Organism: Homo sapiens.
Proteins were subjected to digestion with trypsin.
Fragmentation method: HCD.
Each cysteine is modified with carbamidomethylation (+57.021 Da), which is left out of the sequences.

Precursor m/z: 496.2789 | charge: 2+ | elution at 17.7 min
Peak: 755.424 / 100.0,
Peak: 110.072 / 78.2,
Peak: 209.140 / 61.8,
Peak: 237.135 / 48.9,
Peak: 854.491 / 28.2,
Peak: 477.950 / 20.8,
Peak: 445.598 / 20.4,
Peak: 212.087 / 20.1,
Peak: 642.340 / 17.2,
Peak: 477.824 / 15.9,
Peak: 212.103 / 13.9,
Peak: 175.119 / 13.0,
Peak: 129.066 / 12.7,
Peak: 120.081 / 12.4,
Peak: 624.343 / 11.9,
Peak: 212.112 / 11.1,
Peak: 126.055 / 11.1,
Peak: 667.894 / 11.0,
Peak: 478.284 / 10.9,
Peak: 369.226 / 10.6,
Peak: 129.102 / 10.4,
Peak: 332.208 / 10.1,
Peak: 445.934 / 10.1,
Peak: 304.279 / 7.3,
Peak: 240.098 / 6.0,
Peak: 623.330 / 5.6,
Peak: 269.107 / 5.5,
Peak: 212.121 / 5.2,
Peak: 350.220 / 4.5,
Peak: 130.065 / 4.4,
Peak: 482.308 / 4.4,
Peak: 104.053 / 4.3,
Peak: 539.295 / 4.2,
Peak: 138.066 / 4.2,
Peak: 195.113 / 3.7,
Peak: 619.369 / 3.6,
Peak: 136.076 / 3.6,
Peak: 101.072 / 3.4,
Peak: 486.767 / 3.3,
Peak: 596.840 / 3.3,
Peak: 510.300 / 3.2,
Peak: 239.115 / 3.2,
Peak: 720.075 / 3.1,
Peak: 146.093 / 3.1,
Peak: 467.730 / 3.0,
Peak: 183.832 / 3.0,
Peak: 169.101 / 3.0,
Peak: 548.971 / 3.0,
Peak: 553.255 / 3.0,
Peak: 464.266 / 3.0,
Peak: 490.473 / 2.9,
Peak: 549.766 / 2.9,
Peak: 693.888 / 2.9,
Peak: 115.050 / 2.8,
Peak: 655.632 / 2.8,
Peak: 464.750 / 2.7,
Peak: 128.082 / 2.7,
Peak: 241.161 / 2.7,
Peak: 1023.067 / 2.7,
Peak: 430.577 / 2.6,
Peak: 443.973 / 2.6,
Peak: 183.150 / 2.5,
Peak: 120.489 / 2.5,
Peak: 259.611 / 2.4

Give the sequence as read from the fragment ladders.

With m/z 496.2789 and charge 2+, the precursor has a neutral mass of 990.543 Da.

From the C-terminus, the y series, with water plus one proton (19.018) as its origin:
y1 175.119: +156.101 = R
y3 369.226: +194.107 = perhaps P + P
y4 482.308: +113.082 = L/I
y5 642.340: +160.032 = C(+57.02)
y6 755.424: +113.084 = L/I
y7 854.491: +99.067 = V
Delta mass, final y ion to intact peptide (MH+): 137.06 = H

b-ion series, N-terminus onward, starting at 1.007 (a proton):
b2 237.135: +236.128 = a gap that may be H + V (this step gives no order)
b3 350.220: +113.085 = L/I
b5 623.330: +273.110 = a gap that may be C(+57.02) + L/I, or S + W (this step gives no order)
Step from the final b ion to the whole peptide (MH+ - H2O): 350.21 = an open gap

From these steps alone: HVLCL[194.107]R. L is written for L/I.

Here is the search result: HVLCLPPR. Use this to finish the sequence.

The gap of 194.107 is PP, calculated 194.106.
Whole peptide: calculated 990.543 Da, measured 990.543.

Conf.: 99%
Ions assigned:
  110.07 immonium H
  175.12 y1
  195.11 internal PP
  209.14 a2
  237.14 b2
  332.21 b3-H2O
  350.22 b3
  369.23 y3
  482.31 y4
  623.33 b5
  642.34 y5
  755.42 y6
  854.49 y7